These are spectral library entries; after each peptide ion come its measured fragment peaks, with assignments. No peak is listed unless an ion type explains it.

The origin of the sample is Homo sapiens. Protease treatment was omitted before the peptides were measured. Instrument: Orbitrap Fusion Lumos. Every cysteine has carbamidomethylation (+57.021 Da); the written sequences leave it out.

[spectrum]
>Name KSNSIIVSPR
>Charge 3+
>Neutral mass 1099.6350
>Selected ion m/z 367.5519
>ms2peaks
(175.119, 11) y1+,
(187.107, 3) internal-VS,
(216.134, 4) b2+,
(255.144, 20) y2-NH3+,
(271.103, 4) internal-SNS-H2O,
(272.171, 16) y2+,
(289.113, 3) internal-SNS,
(312.165, 3) b3-H2O+,
(313.150, 3) b3-NH3+,
(315.164, 3) internal-NSI,
(330.176, 4) b3+,
(342.175, 9) y3-NH3+,
(359.203, 43) y3+,
(389.212, 3) a4+,
(399.197, 18) b4-H2O+,
(400.179, 7) b4-NH3+,
(417.208, 21) b4+,
(440.262, 4) y4-H2O+,
(458.271, 100) y4+,
(502.297, 12) a5+,
(512.281, 18) b5-H2O+,
(530.291, 26) b5+,
(571.355, 66) y5+,
(625.363, 3) b6-H2O+,
(643.375, 5) b6+
Probability: 99%

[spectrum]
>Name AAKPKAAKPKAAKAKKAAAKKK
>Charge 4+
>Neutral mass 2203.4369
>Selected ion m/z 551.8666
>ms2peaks
(129.102, 5) y1-H2O+,
(496.323, 1) b5+,
(616.413, 1) y6+,
(744.509, 1) y7+,
(766.493, 2) b8+,
(1213.808, 1) y12+,
(1438.957, 7) y14+,
(1460.941, 3) b15+,
(1589.034, 4) b16+,
(1660.074, 3) b17+,
(1709.126, 2) y17+,
(1837.235, 1) y18+,
(1930.242, 4) b20+,
(1934.271, 22) y19+,
(2058.335, 8) b21+,
(2062.365, 7) y20+,
(2133.400, 2) y21+,
(2204.439, 100) precursor+
Probability: 98%

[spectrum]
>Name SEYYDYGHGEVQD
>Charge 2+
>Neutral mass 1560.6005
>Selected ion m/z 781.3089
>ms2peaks
(101.071, 7) immonium Q,
(136.076, 72) immonium Y,
(189.087, 52) a2+,
(217.082, 80) b2+,
(228.133, 15) internal-VQ,
(244.093, 32) y2-H2O+,
(245.076, 28) y2-NH3+,
(262.102, 32) y2+,
(380.145, 37) b3+,
(442.162, 17) internal-YYD,
(684.293, 12) y6+,
(741.310, 19) y7+,
(904.374, 30) y8+,
(1001.398, 14) y9-H2O+,
(1002.381, 24) y9-NH3+,
(1019.404, 50) y9+,
(1165.450, 15) y10-NH3+,
(1173.448, 18) a10+,
(1182.462, 100) y10+,
(1201.442, 89) b10+,
(1300.509, 87) b11+,
(1345.522, 94) y11+
Probability: 99%

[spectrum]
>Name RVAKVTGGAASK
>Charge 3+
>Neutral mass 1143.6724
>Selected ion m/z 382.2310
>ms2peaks
(129.102, 98) y1-H2O+,
(130.086, 22) y1-NH3+,
(147.113, 18) y1+,
(159.076, 6) internal-TG,
(186.087, 7) internal-GGA,
(216.097, 6) internal-TGG,
(216.134, 8) y2-H2O+,
(234.144, 25) y2+,
(239.150, 5) b2-NH3+,
(257.123, 4) internal-GGAA,
(287.134, 8) internal-TGGA,
(299.219, 10) a3+,
(305.181, 14) y3+,
(327.213, 29) b3+,
(433.239, 16) y5+,
(438.281, 10) b4-NH3+,
(455.308, 100) b4+,
(490.261, 62) y6+,
(526.381, 60) a5+,
(536.366, 42) b5-H2O+,
(554.376, 47) b5+,
(573.298, 11) y7-H2O+,
(591.309, 84) y7+,
(690.378, 7) y8+,
(812.514, 13) a9+,
(822.491, 8) b9-H2O+,
(840.505, 12) b9+,
(883.545, 18) a10+,
(911.540, 8) b10+,
(1144.677, 58) precursor+
Probability: 99%

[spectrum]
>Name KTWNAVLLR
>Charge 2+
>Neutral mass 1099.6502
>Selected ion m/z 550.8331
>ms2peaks
(101.107, 1) a1+,
(175.118, 2) y1+,
(230.149, 2) b2+,
(500.355, 3) y4+,
(541.826, 3) precursor-H2O++,
(542.322, 6) precursor-NH3++,
(571.393, 4) y5+,
(685.435, 6) y6+,
(871.514, 28) y7+,
(908.527, 1) b8-H2O+,
(954.549, 4) y8-H2O+,
(972.560, 27) y8+,
(1100.657, 100) precursor+
Probability: 99%